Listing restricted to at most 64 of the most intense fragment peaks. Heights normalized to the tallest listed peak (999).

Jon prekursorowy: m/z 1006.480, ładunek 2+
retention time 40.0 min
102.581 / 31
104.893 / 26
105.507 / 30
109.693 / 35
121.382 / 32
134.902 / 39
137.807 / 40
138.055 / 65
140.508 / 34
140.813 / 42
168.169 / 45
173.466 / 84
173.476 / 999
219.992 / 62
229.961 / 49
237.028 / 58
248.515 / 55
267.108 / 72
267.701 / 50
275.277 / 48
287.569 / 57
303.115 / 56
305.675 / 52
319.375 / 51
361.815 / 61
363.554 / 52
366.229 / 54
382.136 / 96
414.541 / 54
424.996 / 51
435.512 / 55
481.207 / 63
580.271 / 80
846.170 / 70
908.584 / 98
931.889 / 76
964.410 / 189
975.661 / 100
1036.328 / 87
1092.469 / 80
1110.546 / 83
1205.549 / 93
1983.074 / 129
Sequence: EHDVVVQLQPNGERDYN
Est. probability: 90%
Molecular formula: C85H130N26O31
Share of listed intensity explained: 18%
Backbone bonds with an ion: 7 of 16
Protein: E3 ubiquitin-protein ligase RNF13 (RNF13, O43567)
Protein's organism: Homo sapiens
Fragment matches:
  267.108 b2
  382.136 b3
  481.207 b4
  580.271 b5
  964.410 y8
  1092.469 y9
  1205.549 y10

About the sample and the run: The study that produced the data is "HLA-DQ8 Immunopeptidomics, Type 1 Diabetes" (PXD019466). Sample from Homo sapiens. Experimental condition: material: B lymphoblastoid cells (EBV-transformed), HLA-DQ8 immunopurified peptides; extract: anti-HLA-DQ immunoaffinity, acid elution. No digest: the peptides were measured without adding a protease. Instrument | Orbitrap Fusion.